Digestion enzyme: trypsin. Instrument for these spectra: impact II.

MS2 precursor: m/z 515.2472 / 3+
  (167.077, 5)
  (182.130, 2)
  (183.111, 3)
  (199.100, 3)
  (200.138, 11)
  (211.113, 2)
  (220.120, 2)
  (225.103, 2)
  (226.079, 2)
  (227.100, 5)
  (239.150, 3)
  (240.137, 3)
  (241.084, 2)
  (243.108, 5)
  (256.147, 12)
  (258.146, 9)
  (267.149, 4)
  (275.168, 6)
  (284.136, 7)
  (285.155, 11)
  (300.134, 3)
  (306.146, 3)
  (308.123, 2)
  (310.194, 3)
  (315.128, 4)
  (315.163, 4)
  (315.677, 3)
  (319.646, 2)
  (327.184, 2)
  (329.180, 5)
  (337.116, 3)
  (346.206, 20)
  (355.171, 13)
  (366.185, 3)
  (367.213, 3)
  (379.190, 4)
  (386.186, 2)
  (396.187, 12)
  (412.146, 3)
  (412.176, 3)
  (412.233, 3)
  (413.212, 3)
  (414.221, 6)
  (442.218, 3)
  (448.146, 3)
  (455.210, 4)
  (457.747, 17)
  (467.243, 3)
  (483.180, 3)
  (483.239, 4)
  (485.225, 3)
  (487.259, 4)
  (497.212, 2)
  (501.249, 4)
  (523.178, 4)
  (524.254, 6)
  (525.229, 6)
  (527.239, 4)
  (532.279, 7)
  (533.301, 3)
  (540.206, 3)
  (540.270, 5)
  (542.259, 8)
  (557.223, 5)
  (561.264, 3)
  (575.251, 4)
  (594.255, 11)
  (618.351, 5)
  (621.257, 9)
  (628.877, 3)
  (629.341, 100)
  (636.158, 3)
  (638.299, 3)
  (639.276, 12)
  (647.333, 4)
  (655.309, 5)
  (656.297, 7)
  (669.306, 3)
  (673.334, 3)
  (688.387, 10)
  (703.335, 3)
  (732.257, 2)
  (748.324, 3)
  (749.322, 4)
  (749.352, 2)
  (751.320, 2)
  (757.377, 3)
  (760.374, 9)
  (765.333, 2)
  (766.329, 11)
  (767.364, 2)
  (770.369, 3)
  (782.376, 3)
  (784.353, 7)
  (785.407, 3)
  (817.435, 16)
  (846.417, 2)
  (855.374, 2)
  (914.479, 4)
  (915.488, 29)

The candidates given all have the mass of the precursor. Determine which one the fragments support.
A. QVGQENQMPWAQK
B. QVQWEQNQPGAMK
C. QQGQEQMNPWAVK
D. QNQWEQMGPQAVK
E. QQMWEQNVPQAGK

The peptide is QVGQENQMPWAQK (A).

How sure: firm
Labelled peaks:
275.168 y2 +QK
346.206 y3 +A
532.279 y4 +W
629.341 y5 +P
760.374 y6 +M
285.155 b3 +QVG
413.212 b4 +Q
542.259 b5 +E
656.297 b6 +N
784.353 b7 +Q
258.146 y2-NH3
329.180 y3-NH3
267.149 b3-H2O
396.187 b4-NH3
525.229 b5-NH3
639.276 b6-NH3
200.138 a2
243.108 int. NQ
284.136 int. PW
315.128 int. GQE
355.171 int. PWA